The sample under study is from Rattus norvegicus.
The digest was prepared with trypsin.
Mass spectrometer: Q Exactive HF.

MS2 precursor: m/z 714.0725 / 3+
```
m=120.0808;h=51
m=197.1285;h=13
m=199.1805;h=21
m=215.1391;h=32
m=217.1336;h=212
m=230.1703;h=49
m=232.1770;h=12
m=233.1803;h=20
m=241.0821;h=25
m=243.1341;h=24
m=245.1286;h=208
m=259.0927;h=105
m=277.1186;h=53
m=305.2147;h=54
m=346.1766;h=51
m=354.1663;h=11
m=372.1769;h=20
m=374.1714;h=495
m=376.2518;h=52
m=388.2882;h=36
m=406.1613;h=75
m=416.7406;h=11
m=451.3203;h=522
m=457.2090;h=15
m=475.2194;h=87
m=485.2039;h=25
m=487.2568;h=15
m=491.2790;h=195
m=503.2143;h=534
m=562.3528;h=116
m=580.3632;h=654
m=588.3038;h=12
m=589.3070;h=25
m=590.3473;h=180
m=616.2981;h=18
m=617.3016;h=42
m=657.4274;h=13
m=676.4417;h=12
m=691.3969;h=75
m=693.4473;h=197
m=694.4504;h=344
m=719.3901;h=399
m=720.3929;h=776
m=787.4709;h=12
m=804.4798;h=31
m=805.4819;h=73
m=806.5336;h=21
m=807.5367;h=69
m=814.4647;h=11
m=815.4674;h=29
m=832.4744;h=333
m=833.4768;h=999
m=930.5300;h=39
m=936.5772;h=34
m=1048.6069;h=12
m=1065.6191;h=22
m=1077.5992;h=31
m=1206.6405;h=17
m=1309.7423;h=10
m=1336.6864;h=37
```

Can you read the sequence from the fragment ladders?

A neutral mass of 2139.196 Da follows from the precursor at m/z 714.0725 with charge 3+.

The y series goes from the C-terminus, and its starting value is water plus a proton (19.018):
y1 451.3203: +432.3025 = K(+304.21)
y2 580.3632: +129.0429 = E
y3 693.4473: +113.0841 = L/I
y4 806.5336: +113.0863 = L/I
From the last y ion to the intact peptide (MH+): 1333.67 = a gap, not read here

For the b series, read from the N-terminus and start from a proton (1.007):
b1 376.2518: +375.2445 = A with the terminal +304.21
b2 491.2790: +115.0272 = D
b3 590.3473: +99.0683 = V
b4 719.3901: +129.0428 = E
b5 832.4744: +113.0843 = L/I

Across the two ladders, b 832.4744 to the complement of y 806.5336: 502.20 = a gap, not read here

Partial sequence: (tmtpro)-ADVEL(502.20 Da)LLEK(tmtpro). I and L are not distinguished.

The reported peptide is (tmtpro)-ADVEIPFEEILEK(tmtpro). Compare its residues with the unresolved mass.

502.20 Da is PFEE, whose residues add up to 502.206.
The peptide's calculated mass is 2139.196 Da.

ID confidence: secure
Interpreted peaks: 120.0808 (immonium F) | 305.2147 (cleaved tag) | 354.1663 (internal EEI-18) | 372.1769 (internal EEI) | 374.1714 (internal PFE) | 376.2518 (b1) | 406.1613 (internal FEE) | 451.3203 (y1) | 487.2568 (internal EIPF) | 491.2790 (b2) | 503.2143 (internal PFEE) | 562.3528 (a3) | 580.3632 (y2) | 590.3473 (b3) | 616.2981 (internal PFEEI) | 691.3969 (a4) | 693.4473 (y3) | 719.3901 (b4) | 804.4798 (a5) | 806.5336 (y4) | 814.4647 (b5-18) | 832.4744 (b5)